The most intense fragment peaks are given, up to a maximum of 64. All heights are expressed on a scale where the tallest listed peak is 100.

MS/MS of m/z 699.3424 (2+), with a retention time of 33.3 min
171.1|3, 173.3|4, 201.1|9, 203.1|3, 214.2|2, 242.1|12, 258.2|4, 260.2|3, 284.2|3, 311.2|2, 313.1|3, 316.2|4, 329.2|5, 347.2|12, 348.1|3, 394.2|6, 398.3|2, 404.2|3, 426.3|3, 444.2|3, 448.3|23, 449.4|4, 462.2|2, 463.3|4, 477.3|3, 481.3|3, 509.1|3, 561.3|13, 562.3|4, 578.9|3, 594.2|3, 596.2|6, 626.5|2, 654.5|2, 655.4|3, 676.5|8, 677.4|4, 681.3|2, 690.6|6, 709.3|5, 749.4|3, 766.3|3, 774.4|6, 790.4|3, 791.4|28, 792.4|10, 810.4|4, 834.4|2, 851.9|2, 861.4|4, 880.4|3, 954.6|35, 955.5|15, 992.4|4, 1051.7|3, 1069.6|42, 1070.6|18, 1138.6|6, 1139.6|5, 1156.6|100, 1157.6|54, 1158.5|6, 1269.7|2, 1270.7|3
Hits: {"AGISDYDDITSLK": 0.99}
Elemental formula: C60H96N14O24 | Error: -1.4 ppm | Bonds covered: 10 of 12 | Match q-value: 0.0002 | Measured neutral mass: 1396.670 Da | Order taken from the database: A1-G2, L12-K13
Annotated peaks:
- 214.2: a3
- 242.1: b3
- 260.2: y2
- 311.2: b4-H2O
- 347.2: y3
- 426.3: b5-H2O
- 444.2: b5
- 448.3: y4
- 449.4: y4 M+1
- 561.3: y5
- 562.3: y5 M+1
- 578.9: y10(2+)
- 676.5: y6
- 677.4: y6 M+1
- 774.4: y7-NH3
- 791.4: y7
- 792.4: y7 M+1
- 954.6: y8
- 955.5: y8 M+1
- 1069.6: y9
- 1070.6: y9 M+1
- 1156.6: y10
- 1157.6: y10 M+1
- 1269.7: y11

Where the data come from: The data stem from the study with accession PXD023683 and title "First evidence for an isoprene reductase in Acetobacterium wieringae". Sample conditions: organism: enrichment culture (Acetobacterium wieringae and Comamonas sp.); material: cells; medium: H2/bicarbonate minimal medium; treatment: no isoprene; time: 10 days. Protease used: trypsin. Acquired on Orbitrap Fusion Lumos with HCD. Low-resolution MS/MS; allow 0.5 m/z on fragment masses.